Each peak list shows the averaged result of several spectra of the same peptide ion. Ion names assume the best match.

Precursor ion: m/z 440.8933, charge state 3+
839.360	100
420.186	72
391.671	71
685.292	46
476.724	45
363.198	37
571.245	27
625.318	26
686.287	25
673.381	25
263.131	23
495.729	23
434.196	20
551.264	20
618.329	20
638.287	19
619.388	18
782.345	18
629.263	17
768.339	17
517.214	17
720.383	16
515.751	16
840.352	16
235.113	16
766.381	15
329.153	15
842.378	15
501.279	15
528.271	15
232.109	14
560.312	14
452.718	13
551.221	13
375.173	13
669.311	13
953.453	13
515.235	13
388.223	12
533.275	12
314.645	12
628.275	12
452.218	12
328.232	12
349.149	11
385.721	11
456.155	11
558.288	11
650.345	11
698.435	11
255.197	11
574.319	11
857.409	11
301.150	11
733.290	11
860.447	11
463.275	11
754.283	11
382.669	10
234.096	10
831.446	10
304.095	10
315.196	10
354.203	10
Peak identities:
  434.196 y4
  571.245 y5
  628.275 y6
  314.645 y6++
  685.292 y7
  782.345 y8
  391.671 y8++
  839.360 y9
  420.186 y9++
  476.724 y10++
  533.275 y11++
  329.153 y3-H2O
  382.669 y8-H2O++
  618.329 b7-H2O
  551.221 internal PGGHSN(+0.98)
  686.287 y7 isotope
  840.352 y9 isotope
Peptide: TGPIIGPGGHSN(+0.98)GR 0.99
Modified residues: deamidation on N12
Monoisotopic mass: 1319.6582 Da
Matched intensity: 44%
Bonds covered: 8 of 13

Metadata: Taxon: Zea mays. How were the ions fragmented? By CID.